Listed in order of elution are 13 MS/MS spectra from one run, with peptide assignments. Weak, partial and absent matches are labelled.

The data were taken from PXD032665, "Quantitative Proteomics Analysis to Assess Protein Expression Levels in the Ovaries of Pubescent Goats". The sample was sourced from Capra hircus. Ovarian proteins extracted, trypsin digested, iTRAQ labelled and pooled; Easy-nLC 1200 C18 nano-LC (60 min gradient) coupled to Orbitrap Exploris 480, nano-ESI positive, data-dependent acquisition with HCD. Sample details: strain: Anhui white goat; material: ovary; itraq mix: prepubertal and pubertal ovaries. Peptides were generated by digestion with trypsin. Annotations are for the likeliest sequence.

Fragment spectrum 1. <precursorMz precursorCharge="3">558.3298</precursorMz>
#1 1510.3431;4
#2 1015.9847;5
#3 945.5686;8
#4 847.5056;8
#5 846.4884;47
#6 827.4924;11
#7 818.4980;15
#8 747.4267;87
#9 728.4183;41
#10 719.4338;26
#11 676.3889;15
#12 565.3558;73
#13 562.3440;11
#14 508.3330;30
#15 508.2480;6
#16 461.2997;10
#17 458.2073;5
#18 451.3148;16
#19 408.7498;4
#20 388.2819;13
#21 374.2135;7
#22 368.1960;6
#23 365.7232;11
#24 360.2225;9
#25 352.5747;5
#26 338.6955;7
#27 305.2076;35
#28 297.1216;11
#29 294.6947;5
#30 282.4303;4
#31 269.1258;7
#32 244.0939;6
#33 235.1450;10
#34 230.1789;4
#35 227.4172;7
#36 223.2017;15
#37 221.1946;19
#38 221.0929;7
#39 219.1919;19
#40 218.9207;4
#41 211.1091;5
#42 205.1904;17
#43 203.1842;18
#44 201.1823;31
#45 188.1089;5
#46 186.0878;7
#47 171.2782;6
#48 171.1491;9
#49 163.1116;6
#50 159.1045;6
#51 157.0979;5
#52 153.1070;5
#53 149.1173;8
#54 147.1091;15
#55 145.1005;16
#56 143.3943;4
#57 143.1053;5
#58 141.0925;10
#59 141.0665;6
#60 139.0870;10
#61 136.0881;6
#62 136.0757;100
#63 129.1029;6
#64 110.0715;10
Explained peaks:
m/z 136.0757: Imm-Y
m/z 305.2076: whole tag
m/z 338.6955: b4^2+
m/z 374.2135: b5^2+
m/z 451.3148: y1
m/z 508.3330: y2
m/z 562.3440: b2
m/z 565.3558: y3
m/z 676.3889: b4
m/z 719.4338: a5
m/z 728.4183: y4
m/z 747.4267: b5
m/z 818.4980: a6
m/z 827.4924: y5
m/z 846.4884: b6
m/z 945.5686: b7
Sequences that fit: {"K[iTRAQ8plex]EGGAVVYGGK[iTRAQ8plex]": "90%", "[iTRAQ8plex]-KEGGAVVYGGK[iTRAQ8plex]": "5%"}
The doubt is over which residue is modified.

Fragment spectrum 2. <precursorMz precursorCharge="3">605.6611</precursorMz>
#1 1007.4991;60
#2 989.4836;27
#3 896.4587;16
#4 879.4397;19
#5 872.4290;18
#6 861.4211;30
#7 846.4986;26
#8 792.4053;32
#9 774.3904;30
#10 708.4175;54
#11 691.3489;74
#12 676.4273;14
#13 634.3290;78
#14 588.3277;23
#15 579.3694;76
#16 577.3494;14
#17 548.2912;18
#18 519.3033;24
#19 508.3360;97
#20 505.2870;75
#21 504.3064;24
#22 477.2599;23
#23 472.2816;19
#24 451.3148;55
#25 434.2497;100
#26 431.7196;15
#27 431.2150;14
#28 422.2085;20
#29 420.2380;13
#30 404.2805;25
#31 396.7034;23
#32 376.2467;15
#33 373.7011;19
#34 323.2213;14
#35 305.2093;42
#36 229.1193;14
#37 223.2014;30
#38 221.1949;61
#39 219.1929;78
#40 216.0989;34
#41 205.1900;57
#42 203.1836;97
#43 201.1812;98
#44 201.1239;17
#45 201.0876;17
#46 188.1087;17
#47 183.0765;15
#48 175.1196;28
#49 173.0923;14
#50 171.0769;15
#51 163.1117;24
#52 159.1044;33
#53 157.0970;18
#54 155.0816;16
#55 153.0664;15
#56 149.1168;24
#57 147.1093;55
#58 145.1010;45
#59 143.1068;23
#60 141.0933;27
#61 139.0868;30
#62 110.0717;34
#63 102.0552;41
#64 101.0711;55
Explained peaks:
m/z 101.0711: Imm-Q
m/z 102.0552: Imm-E
m/z 305.2093: whole tag
m/z 434.2497: b1
m/z 451.3148: y1
m/z 505.2870: b2
m/z 508.3360: y2
m/z 579.3694: y3
m/z 634.3290: b3
m/z 691.3489: b4
m/z 708.4175: y4
m/z 774.3904: b5-18
m/z 792.4053: b5
m/z 861.4211: b6-18
m/z 879.4397: b6
m/z 989.4836: b7-18
m/z 1007.4991: b7
Sequences that fit: {"[iTRAQ8plex]-EAEGTSQVEAGK[iTRAQ8plex] isolated at M+1": "99%"}

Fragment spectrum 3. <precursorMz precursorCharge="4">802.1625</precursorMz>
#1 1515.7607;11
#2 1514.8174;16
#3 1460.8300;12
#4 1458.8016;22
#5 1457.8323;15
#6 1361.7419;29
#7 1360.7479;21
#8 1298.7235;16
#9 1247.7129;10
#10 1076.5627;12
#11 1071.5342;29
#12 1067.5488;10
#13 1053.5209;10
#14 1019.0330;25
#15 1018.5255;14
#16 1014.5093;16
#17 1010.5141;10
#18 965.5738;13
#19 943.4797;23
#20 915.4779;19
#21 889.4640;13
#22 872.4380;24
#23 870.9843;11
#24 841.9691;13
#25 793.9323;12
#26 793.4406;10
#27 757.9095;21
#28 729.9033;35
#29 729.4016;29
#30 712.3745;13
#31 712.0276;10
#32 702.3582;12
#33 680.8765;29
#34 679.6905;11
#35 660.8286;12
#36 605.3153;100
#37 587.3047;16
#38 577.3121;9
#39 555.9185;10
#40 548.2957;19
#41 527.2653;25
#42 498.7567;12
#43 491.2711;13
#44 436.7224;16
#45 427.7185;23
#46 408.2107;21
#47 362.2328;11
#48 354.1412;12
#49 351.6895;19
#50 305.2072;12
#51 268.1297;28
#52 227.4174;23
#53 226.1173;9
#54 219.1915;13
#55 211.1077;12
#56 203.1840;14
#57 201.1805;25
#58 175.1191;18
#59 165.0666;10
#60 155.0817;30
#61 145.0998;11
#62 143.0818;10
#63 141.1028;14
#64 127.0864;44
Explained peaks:
m/z 175.1191: y1
m/z 226.1173: int AGP
m/z 268.1297: int GPP[Oxidation]
m/z 362.2328: b1
m/z 491.2711: b2
m/z 548.2957: b3
m/z 587.3047: b4-18
m/z 605.3153: b4
m/z 680.8765: y10^2+
m/z 712.3745: y20^3+
m/z 729.4016: y11^2+
m/z 729.9033: y11^2+ iso1
m/z 757.9095: y12^2+
m/z 793.4406: y13^2+
m/z 841.9691: y14^2+
m/z 872.4380: b7
m/z 915.4779: a8
m/z 943.4797: b8
m/z 1010.5141: y19-18^2+
m/z 1014.5093: b9
m/z 1053.5209: b10-18
m/z 1071.5342: b10
m/z 1247.7129: y9
m/z 1360.7479: y10
m/z 1361.7419: y10 iso1
m/z 1514.8174: y12
Sequences that fit: {"[iTRAQ8plex]-GEGGPP[Oxidation]GAAGPPGGSGPAGPP[Oxidation]GP[Oxidation]QGVK[iTRAQ8plex]GER": "75%", "none of these": "25%"}

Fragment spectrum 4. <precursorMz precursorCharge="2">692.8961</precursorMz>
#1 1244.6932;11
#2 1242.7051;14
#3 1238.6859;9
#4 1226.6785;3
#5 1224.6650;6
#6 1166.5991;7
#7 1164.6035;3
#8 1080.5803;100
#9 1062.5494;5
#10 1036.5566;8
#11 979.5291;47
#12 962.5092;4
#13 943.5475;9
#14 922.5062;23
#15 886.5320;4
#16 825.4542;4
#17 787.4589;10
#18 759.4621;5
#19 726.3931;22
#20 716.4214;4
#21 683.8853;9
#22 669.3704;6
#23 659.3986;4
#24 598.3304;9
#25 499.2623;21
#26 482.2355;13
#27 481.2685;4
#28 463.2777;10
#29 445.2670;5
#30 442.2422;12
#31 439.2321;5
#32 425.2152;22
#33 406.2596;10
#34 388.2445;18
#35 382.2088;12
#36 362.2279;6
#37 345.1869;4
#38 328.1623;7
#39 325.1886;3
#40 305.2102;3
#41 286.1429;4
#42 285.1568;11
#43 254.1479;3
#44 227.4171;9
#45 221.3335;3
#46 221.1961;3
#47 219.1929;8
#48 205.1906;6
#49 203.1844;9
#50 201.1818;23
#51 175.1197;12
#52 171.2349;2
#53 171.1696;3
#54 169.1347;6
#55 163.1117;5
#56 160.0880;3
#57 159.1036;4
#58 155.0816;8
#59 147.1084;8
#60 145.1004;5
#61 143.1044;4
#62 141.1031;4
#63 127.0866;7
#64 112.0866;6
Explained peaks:
m/z 112.0866: Imm-R-17
m/z 127.0866: int GP-28
m/z 155.0816: int GP
m/z 175.1197: y1
m/z 254.1479: int GPV
m/z 285.1568: int GAVG
m/z 305.2102: whole tag
m/z 325.1886: int PVGA
m/z 328.1623: y3-17
m/z 345.1869: y3
m/z 406.2596: b1
m/z 425.2152: y4-17
m/z 442.2422: y4
m/z 445.2670: b2-18
m/z 463.2777: b2
m/z 482.2355: y5-17
m/z 499.2623: y5
m/z 598.3304: y6
m/z 659.3986: b4
m/z 669.3704: y7
m/z 683.8853: parent-18^2+
m/z 716.4214: b5
m/z 726.3931: y8
m/z 759.4621: a6
m/z 787.4589: b6
m/z 825.4542: y9
m/z 886.5320: b7
m/z 922.5062: y10
m/z 943.5475: b8
m/z 962.5092: y11-17
m/z 979.5291: y11
Sequences that fit: {"[iTRAQ8plex]-TGPVGAVGPP[Oxidation]GR": "75%", "none of these": "25%"}

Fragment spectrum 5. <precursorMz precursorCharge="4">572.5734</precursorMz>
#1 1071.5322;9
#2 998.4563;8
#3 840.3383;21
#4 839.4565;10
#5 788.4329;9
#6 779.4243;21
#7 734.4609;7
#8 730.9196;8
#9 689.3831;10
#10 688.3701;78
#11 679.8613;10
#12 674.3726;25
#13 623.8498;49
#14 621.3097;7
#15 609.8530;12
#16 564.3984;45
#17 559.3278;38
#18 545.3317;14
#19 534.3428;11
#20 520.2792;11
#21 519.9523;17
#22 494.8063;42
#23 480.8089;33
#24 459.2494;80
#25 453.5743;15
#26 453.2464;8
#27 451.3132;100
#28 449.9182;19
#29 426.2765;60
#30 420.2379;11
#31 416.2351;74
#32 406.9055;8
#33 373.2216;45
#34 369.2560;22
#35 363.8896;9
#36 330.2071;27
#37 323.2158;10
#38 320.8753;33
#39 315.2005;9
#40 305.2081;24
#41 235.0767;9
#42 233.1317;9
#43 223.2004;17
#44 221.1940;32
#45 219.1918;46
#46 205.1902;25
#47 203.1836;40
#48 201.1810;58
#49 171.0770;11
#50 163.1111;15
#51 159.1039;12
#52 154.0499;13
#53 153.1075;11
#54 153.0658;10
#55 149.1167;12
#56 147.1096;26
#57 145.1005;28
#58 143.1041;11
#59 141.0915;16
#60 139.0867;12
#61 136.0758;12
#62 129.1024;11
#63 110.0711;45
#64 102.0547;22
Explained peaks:
m/z 102.0547: Imm-E
m/z 110.0711: Imm-H
m/z 305.2081: whole tag
m/z 330.2071: b3^3+
m/z 369.2560: b1^2+
m/z 373.2216: b4^3+
m/z 416.2351: b5^3+
m/z 426.2765: b2^2+
m/z 451.3132: y1
m/z 459.2494: b6^3+
m/z 494.8063: b3^2+
m/z 559.3278: b4^2+
m/z 564.3984: y2
m/z 623.8498: b5^2+
m/z 679.8613: b6-17^2+
m/z 688.3701: b6^2+
m/z 734.4609: y4-64
m/z 779.4243: b8-18^2+
m/z 788.4329: b8^2+
Sequences that fit: {"[iTRAQ8plex]-K[iTRAQ8plex]NHEEEISM[Oxidation]LK[iTRAQ8plex] isolated at M+1": "99%"}

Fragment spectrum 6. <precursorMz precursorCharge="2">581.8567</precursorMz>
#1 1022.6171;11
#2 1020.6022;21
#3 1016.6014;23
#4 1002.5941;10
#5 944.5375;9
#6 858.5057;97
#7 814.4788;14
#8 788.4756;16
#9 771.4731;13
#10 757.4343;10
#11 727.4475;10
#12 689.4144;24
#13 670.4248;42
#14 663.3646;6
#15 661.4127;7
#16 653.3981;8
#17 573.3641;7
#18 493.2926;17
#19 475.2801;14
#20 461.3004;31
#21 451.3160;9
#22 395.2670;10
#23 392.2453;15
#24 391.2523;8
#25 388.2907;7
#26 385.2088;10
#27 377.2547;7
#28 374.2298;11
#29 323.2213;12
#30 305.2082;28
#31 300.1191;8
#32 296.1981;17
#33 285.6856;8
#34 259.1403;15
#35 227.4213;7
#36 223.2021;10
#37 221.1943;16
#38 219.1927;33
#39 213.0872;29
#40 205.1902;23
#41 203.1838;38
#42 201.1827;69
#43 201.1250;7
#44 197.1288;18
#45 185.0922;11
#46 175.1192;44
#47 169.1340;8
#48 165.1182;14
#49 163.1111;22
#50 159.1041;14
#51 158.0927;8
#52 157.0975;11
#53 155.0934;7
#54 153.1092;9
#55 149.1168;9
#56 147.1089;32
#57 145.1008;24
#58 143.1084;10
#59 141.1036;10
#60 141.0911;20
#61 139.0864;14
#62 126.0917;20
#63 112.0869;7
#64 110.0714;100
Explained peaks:
m/z 112.0869: Imm-R-17
m/z 158.0927: y1-17
m/z 175.1192: y1
m/z 259.1403: y2-17
m/z 392.2453: b1
m/z 475.2801: b2-18
m/z 493.2926: b2
m/z 653.3981: y6-17
m/z 670.4248: y6
m/z 689.4144: b4
m/z 771.4731: y7
m/z 788.4756: b5
Sequences that fit: {"[iTRAQ8plex]-STPVVVTR": "99%"}

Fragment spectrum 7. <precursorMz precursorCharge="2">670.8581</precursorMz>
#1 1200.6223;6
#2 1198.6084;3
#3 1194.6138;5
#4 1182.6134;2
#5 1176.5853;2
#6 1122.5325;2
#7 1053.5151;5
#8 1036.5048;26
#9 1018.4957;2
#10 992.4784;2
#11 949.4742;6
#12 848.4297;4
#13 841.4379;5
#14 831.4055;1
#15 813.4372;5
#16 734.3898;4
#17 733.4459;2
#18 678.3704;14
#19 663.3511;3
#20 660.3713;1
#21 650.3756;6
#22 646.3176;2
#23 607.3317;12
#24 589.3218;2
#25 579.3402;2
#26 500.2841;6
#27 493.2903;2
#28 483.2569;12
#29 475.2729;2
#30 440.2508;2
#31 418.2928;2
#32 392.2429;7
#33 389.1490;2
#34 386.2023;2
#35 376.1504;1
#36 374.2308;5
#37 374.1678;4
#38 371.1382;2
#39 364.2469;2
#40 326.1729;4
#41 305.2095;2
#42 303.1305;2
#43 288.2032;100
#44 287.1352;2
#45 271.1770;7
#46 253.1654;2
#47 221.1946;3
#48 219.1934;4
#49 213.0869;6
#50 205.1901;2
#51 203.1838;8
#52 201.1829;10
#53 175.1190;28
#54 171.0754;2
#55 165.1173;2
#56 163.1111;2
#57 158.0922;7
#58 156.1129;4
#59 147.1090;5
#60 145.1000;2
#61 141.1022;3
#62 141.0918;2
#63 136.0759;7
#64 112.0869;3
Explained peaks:
m/z 112.0869: Imm-R-17
m/z 136.0759: Imm-Y
m/z 158.0922: y1-17
m/z 175.1190: y1
m/z 213.0869: int PD
m/z 271.1770: y2-17
m/z 287.1352: int TNA
m/z 288.2032: y2
m/z 326.1729: int PDL
m/z 364.2469: a1
m/z 376.1504: int YPD
m/z 386.2023: y3-17
m/z 392.2429: b1
m/z 475.2729: b2-18
m/z 483.2569: y4-17
m/z 493.2903: b2
m/z 500.2841: y4
m/z 579.3402: a3
m/z 589.3218: b3-18
m/z 607.3317: b3
m/z 646.3176: y5-17
m/z 650.3756: a4
m/z 660.3713: b4-18
m/z 663.3511: y5
m/z 678.3704: b4
m/z 734.3898: y6
m/z 813.4372: a5
m/z 831.4055: y7-17
m/z 841.4379: b5
m/z 848.4297: y7
m/z 949.4742: y8
m/z 1036.5048: b7-17
m/z 1053.5151: b7
Sequences that fit: {"[iTRAQ8plex]-STNAYPDLR": "99%"}

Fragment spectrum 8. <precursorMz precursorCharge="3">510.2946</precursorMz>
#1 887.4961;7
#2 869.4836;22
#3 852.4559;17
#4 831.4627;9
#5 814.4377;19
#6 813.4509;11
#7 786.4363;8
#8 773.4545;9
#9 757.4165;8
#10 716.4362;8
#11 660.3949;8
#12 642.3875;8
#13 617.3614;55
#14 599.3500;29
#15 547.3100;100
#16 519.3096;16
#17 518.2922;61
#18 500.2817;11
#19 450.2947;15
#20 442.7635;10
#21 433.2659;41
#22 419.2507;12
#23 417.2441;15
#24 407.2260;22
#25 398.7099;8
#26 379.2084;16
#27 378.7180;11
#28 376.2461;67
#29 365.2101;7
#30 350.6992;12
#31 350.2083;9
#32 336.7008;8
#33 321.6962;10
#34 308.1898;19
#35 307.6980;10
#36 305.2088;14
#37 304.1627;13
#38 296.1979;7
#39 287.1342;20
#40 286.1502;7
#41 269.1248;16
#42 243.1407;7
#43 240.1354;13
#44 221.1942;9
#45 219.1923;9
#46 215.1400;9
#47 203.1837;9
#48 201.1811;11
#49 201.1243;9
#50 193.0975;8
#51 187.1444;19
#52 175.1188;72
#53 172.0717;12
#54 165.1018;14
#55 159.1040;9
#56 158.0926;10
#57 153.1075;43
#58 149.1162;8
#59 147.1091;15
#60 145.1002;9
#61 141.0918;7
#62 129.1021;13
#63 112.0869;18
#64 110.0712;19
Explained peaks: no ion series assigned
Sequences that fit: not identified

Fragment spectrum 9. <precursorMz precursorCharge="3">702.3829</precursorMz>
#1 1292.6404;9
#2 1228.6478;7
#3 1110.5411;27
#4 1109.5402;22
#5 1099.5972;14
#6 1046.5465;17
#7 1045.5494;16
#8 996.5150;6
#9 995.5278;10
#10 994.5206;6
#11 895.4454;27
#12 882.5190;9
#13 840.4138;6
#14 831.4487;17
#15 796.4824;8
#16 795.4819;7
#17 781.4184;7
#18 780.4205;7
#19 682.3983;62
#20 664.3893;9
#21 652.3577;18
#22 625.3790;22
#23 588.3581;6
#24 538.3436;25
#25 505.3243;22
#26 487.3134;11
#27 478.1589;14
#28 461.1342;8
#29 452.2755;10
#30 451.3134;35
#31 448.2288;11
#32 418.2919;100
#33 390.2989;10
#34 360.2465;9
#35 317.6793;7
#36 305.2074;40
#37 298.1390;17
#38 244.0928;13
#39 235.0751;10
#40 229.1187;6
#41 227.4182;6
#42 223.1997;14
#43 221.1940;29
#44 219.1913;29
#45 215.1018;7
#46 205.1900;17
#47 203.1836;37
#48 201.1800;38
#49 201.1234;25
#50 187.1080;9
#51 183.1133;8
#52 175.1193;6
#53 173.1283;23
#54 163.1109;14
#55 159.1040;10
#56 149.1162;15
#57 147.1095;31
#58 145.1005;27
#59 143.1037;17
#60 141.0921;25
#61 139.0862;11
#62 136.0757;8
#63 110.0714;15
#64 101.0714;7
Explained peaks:
m/z 101.0714: Imm-Q
m/z 390.2989: a1
m/z 418.2919: b1
m/z 451.3134: y1
m/z 478.1589: int SM[Oxidation]QD
m/z 487.3134: b2-18
m/z 505.3243: b2
m/z 538.3436: y2
m/z 588.3581: b3-64
m/z 625.3790: y3
m/z 652.3577: b3
m/z 664.3893: y4-18
m/z 682.3983: y4
m/z 780.4205: b4
m/z 781.4184: b4 iso1
m/z 795.4819: y5
m/z 796.4824: y5 iso1
m/z 831.4487: b5-64
m/z 882.5190: y6
m/z 895.4454: b5
m/z 994.5206: b6
m/z 995.5278: b6 iso1
m/z 1109.5402: b7
m/z 1110.5411: b7 iso1
m/z 1292.6404: b9-17
Sequences that fit: {"[iTRAQ8plex]-ISM[Oxidation]QDVDLSLGSSK[iTRAQ8plex] isolated at M+1": "99%"}

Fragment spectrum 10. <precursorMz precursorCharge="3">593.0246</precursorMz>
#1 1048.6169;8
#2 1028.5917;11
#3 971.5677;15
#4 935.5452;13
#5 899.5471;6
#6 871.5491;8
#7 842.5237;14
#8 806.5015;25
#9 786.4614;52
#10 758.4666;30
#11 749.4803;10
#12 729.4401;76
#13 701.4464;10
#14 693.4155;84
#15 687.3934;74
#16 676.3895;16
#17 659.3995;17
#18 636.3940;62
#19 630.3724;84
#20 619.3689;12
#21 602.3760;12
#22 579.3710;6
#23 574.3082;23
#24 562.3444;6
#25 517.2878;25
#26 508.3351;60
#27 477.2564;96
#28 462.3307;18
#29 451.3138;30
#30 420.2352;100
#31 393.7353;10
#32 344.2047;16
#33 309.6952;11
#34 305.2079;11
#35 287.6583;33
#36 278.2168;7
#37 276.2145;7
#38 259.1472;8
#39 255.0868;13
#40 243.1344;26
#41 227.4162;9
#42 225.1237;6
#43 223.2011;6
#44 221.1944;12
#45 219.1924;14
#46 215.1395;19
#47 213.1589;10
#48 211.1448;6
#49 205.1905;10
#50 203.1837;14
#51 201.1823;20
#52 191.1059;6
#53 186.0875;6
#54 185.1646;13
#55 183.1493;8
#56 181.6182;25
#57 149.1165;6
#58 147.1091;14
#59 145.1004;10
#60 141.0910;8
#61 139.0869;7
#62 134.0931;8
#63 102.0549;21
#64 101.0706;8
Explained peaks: no ion series assigned
Sequences that fit: no peptide assigned

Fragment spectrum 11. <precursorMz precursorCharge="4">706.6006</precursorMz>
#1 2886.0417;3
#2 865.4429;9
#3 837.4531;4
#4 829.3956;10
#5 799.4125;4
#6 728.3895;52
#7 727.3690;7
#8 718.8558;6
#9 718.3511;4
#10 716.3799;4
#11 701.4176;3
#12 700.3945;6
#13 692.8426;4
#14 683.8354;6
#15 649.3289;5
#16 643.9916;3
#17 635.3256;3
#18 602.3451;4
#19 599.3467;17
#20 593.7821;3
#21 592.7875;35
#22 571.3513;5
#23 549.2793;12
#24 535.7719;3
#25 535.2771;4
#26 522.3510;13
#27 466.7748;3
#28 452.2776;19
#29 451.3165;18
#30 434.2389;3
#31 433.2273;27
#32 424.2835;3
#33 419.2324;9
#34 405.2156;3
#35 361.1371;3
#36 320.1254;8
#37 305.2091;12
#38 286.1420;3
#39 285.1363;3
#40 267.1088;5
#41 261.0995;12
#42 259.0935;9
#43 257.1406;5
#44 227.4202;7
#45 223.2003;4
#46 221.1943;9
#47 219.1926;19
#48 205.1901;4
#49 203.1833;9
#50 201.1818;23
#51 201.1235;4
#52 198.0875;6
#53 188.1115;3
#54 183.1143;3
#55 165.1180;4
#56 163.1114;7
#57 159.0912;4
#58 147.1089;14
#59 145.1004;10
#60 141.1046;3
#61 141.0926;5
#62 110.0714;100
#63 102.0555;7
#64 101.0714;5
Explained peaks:
m/z 102.0555: Imm-E
m/z 110.0714: Imm-H
m/z 201.1235: int LS
m/z 267.1088: int EH
m/z 305.2091: whole tag
m/z 320.1254: int FGD
m/z 361.1371: int SSAD
m/z 424.2835: a1
m/z 433.2273: b4^2+
m/z 452.2776: b1
m/z 535.2771: b6^2+
m/z 571.3513: a2
m/z 592.7875: b7^2+
m/z 599.3467: b2
m/z 649.3289: b8^2+
m/z 683.8354: b9-18^2+
m/z 692.8426: b9^2+
m/z 700.3945: a3
m/z 727.3690: b10-18^2+
m/z 728.3895: b3
m/z 829.3956: b12^2+
m/z 837.4531: a4
m/z 865.4429: b4
Sequences that fit: {"[iTRAQ8plex]-FFEHFGDLSSADAVM[Oxidation]NNAK[iTRAQ8plex]V": "75%", "none of these": "25%"}

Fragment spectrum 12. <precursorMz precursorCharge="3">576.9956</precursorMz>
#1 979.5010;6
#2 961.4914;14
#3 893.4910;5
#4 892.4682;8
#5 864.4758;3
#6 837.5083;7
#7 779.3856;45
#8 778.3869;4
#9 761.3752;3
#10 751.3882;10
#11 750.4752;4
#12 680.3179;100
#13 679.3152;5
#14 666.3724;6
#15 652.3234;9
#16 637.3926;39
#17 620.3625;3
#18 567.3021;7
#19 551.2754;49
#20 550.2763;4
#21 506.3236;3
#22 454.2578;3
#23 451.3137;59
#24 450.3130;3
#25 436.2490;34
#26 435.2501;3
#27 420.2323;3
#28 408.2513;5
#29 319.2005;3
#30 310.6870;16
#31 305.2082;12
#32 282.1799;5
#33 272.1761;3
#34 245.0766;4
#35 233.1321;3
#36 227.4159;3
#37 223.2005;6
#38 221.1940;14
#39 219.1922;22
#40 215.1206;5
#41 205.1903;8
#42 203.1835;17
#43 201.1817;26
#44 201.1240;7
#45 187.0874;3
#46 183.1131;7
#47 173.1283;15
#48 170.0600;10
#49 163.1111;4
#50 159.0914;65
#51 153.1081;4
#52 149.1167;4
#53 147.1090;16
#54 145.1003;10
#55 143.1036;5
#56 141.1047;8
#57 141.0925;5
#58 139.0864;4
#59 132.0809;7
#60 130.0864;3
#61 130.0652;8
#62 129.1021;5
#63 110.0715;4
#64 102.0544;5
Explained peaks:
m/z 102.0544: Imm-E
m/z 159.0914: Imm-W
m/z 173.1283: int IS-28
m/z 183.1131: int IS-18
m/z 201.1240: int IS
m/z 245.0766: int N[Deamidated]E
m/z 305.2082: whole tag
m/z 310.6870: y2-17^2+
m/z 319.2005: y2^2+
m/z 408.2513: a1
m/z 436.2490: b1
m/z 451.3137: y1
m/z 551.2754: b2
m/z 620.3625: y2-17
m/z 637.3926: y2
m/z 652.3234: a3
m/z 680.3179: b3
m/z 750.4752: y3
m/z 751.3882: a4
m/z 761.3752: b4-18
m/z 779.3856: b4
m/z 837.5083: y4
m/z 864.4758: a5
m/z 892.4682: b5
m/z 961.4914: b6-18
m/z 979.5010: b6
Sequences that fit: {"[iTRAQ8plex]-MN[Deamidated]EVISLWK[iTRAQ8plex]": "99%"}

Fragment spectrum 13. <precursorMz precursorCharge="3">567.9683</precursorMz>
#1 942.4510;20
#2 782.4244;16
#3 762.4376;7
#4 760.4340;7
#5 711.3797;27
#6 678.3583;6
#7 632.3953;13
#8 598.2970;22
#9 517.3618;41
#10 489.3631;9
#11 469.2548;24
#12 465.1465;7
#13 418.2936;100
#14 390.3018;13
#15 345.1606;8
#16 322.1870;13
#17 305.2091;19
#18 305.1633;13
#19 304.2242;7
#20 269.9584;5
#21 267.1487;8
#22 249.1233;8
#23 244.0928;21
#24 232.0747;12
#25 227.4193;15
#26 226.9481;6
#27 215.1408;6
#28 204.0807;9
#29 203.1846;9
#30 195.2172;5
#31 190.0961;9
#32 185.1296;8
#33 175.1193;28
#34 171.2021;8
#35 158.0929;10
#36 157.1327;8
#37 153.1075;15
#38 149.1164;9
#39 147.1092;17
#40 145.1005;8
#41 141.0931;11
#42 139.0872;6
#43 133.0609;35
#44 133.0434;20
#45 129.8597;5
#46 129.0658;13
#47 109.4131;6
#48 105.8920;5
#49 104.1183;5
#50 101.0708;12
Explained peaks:
m/z 101.0708: Imm-Q
m/z 133.0434: Imm-C(cam)
m/z 157.1327: int AL-28
m/z 158.0929: y1-17
m/z 175.1193: y1
m/z 185.1296: int AL
m/z 204.0807: int C[Carbamidomethyl]A-28
m/z 232.0747: int C[Carbamidomethyl]A
m/z 244.0928: int N[Deamidated]Q
m/z 305.1633: y2-17
m/z 322.1870: y2
m/z 345.1606: int C[Carbamidomethyl]AL
m/z 390.3018: a1
m/z 418.2936: b1
m/z 469.2548: y3
m/z 489.3631: a2
m/z 517.3618: b2
m/z 598.2970: y4
m/z 632.3953: b3
m/z 711.3797: y5
m/z 782.4244: y6
m/z 942.4510: y7
Sequences that fit: {"[iTRAQ8plex]-LVN[Deamidated]QC[Carbamidomethyl]ALEFFR": "85%", "none of these": "15%"}